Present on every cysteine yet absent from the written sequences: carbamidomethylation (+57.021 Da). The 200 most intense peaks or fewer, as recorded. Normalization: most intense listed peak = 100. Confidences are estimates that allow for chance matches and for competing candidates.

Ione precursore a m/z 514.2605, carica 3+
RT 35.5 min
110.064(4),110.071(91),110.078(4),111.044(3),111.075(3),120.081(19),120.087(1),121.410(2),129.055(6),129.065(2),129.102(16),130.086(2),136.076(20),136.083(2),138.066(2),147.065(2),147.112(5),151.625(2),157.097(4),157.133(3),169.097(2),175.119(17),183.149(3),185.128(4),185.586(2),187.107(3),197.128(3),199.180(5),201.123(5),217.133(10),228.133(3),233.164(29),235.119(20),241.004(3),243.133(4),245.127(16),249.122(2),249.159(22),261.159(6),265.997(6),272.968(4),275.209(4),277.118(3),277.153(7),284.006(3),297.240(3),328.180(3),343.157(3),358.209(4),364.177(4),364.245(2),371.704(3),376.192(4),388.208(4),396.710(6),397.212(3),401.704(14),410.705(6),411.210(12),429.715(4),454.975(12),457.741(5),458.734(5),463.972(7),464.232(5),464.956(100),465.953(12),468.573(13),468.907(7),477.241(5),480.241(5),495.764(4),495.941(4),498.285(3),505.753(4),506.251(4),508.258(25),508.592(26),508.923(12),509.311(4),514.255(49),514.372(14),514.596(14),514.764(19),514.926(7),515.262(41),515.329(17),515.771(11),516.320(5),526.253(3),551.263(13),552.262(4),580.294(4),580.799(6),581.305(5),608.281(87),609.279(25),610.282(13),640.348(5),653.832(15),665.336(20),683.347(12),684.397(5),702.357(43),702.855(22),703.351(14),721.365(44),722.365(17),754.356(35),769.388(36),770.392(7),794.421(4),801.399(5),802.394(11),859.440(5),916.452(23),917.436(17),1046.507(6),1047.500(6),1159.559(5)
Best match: HPFLSTHLGSSMAR
Assignment confidence: confident
Elemental formula: C67H105N21O19S; Calculated monoisotopic mass: 1539.7616 Da; Error: -1.3 ppm; Cleavages seen: 11 of 13; Protein: Protein phosphatase 1 regulatory inhibitor subunit 16B (PPP1R16B, Q96T49); Protein's organism: Homo sapiens
Fragment matches: 175.119 [y1], 464.232 [y4], 551.263 [y5], 608.281 [y6], 721.365 [y7], 429.715 [y8++], 480.241 [y9++], 1046.507 [y10], 580.294 [y11++], 653.832 [y12++], 702.357 [y13++], 468.573 [y13+++], 235.119 [b2], 683.347 [b6], 410.705 [b7++], 495.764 [b9++], 364.177 [b3-H2O], 665.336 [b6-H2O], 802.394 [b7-H2O], 401.704 [b7-H2O++], 508.258 [parent-H2O+++], 508.592 [parent-NH3+++], 201.123 [int LS], 217.133 [int PF-CO], 233.164 [int FL-CO], 245.127 [int PF], 261.159 [int FL], 358.209 [int PFL], 110.071 [immonium H], 120.081 [immonium F], 111.075 [immonium H isotope], 468.907 [y13+++ isotope], 508.923 [parent-NH3+++ isotope], 552.262 [y5 isotope], 609.279 [y6 isotope], 610.282 [y6 2nd isotope], 702.855 [y13++ isotope], 703.351 [y13++ 2nd isotope], 722.365 [y7 isotope]

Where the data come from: Organism(s): Homo sapiens. Fragmentation mode: HCD.